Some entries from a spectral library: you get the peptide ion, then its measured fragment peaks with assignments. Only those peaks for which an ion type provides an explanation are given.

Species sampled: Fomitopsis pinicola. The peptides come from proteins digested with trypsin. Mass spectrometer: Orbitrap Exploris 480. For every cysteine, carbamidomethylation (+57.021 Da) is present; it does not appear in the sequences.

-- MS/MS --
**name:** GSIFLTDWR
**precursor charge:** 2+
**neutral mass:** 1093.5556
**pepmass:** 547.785
(120.081; 47)[Imm-F] (175.120; 20)[y1+] (240.135; 34)[b3-H2O+]
(361.199; 100)[y2+] (690.355; 35)[y5+] (837.420; 47)[y6+]
Chance of being right: 0.99